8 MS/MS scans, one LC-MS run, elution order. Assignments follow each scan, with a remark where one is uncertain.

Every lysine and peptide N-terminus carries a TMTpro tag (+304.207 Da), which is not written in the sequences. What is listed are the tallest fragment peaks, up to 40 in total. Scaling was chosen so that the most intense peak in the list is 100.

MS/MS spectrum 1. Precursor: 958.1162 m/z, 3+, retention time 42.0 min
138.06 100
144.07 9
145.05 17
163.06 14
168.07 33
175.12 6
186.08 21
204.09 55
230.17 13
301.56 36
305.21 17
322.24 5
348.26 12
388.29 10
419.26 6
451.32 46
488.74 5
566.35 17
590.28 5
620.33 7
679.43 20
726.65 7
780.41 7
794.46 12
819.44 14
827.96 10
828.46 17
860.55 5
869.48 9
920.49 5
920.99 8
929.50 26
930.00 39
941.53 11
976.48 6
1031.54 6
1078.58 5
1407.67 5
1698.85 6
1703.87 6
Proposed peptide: N[+1216.4229]GTHFDIDK via the M+1 peak
Confidence: 90%
Modifications: an N-glycan of composition HexNAc2Hex5 on N1 | Chemical formula: C107[13C]14H193N17[15N]4O57 | Intensity explained: 69% | Protein: Neuronal cell adhesion molecule (Nrcam, Q810U4) | Order taken from the database: G2-T3
Ions assigned:
mz,ion
451.32,y1
566.35,y2
679.43,y3
794.46,y4
941.53,y5
1078.58,y6
419.26,b1
976.48,b6
488.74,b6 2+
138.06,HexNAc fragment
144.07,HexNAc fragment
168.07,HexNAc-2H2O
186.08,HexNAc-H2O
204.09,HexNAc
827.96,Y0 2+
929.50,Y1 2+
305.21,tag ion
828.46,Y0 2+ 13C
930.00,Y1 2+ 13C

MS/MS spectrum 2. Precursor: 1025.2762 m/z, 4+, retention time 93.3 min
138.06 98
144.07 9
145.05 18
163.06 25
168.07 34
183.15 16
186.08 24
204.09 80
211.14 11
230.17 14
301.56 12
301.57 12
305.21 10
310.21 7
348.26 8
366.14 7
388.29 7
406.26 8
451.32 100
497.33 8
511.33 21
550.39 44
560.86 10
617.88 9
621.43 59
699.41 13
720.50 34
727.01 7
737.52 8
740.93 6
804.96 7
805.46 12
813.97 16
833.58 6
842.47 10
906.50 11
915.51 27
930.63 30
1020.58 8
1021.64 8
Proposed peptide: unidentified

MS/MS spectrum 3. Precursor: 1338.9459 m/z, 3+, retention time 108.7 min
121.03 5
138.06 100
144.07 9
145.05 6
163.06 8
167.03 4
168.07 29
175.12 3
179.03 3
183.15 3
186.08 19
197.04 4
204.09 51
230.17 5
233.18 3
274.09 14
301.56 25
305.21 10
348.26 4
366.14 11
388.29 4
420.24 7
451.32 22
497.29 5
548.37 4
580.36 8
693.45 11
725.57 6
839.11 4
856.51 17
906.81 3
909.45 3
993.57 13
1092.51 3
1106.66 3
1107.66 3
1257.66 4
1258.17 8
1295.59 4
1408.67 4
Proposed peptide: unassigned

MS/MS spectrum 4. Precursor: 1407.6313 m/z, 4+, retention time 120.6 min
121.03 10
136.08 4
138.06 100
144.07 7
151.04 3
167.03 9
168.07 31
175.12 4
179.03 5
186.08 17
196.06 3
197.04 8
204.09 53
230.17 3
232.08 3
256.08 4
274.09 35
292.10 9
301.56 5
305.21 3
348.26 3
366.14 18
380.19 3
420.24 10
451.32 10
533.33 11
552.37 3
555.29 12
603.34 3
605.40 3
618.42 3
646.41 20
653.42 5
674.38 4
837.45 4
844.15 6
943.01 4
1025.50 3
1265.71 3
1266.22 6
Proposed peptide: no peptide assigned

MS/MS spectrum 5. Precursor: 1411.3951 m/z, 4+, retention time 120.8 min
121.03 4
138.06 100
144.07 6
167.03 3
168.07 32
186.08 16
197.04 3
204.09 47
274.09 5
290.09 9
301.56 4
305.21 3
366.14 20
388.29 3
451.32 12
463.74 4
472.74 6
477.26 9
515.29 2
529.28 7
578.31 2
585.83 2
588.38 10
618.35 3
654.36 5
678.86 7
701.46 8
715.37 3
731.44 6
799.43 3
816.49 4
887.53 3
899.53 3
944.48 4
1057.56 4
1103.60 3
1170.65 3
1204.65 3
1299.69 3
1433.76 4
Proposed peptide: no reliable match

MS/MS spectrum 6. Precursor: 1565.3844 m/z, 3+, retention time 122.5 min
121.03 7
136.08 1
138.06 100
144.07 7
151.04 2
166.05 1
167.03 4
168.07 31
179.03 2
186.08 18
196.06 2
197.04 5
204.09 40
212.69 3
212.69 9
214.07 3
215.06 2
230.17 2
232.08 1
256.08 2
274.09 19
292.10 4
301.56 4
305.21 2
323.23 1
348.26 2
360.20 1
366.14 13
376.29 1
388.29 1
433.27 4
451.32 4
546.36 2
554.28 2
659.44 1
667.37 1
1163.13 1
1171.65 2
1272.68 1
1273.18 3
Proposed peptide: not identified

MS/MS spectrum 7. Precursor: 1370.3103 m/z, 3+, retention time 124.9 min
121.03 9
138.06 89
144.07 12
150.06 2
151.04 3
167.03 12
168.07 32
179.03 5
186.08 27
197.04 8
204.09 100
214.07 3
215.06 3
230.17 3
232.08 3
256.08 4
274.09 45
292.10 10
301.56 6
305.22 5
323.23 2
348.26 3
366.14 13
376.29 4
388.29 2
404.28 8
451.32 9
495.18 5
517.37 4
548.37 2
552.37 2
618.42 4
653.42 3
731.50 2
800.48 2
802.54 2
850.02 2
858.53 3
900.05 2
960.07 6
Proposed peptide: VLTLANFTTK plus an N-glycan near 2393 Da; its composition is open
Confidence: 90%
Ions assigned:
mz,ion
451.32,y1
552.37,y2
653.42,y3
800.48,y4
404.28,b1
517.37,b2
618.42,b3
731.50,b4
802.54,b5
376.29,a1
138.06,HexNAc fragment
144.07,HexNAc fragment
168.07,HexNAc-2H2O
186.08,HexNAc-H2O
204.09,HexNAc
274.09,NeuAc-H2O
292.10,NeuAc
366.14,HexHexNAc
858.53,Y0 2+
960.07,Y1 2+
305.22,tag ion

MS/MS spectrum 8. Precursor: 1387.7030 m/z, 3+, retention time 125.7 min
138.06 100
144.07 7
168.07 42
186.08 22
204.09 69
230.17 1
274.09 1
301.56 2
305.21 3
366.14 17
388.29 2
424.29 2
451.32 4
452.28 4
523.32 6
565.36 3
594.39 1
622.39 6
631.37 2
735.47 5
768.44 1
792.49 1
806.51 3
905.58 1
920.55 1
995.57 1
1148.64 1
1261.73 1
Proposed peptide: unidentified

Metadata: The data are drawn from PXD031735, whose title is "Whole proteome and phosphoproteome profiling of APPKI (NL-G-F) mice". The sample was taken from Mus musculus. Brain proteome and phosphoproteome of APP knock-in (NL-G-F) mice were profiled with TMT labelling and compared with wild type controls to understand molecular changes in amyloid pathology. Sample conditions: material: brain. The digestion used trypsin. Fragmentation: HCD; instrument: Q Exactive HF.